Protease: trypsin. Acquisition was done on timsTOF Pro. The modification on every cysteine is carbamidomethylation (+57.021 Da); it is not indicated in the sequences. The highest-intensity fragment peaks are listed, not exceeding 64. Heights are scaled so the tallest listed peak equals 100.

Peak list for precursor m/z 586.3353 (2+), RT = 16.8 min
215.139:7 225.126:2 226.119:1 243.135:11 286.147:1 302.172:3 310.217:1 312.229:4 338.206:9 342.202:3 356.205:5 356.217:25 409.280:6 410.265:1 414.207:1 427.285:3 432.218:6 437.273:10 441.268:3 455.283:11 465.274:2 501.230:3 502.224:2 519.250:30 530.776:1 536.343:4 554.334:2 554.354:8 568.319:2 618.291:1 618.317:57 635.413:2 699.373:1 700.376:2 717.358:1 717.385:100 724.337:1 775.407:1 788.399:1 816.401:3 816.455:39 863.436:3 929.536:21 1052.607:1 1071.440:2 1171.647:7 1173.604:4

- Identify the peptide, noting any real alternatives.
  {"EILVVVSEGAR": "99%"}

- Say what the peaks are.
  y7 = 717.385, y6 = 618.317, y8 = 816.455, y5 = 519.250, b3 = 356.217, y9 = 929.536, b2 = 243.135, b4 = 455.283, b4-H2O = 437.273, b3-H2O = 338.206, b5 = 554.354, a2 = 215.139, y4 = 432.218, b5-H2O = 536.343, int. LVV = 312.229, y9²⁺ = 465.274, y5-NH3 = 502.224, b2-H2O = 225.126, b6-H2O = 635.413, y3-NH3 = 286.147, y7-H2O = 699.373, y4-H2O = 414.207

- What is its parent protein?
  ATP-dependent 6-phosphofructokinase (pfkA, B2UL30), residues 229 to 239.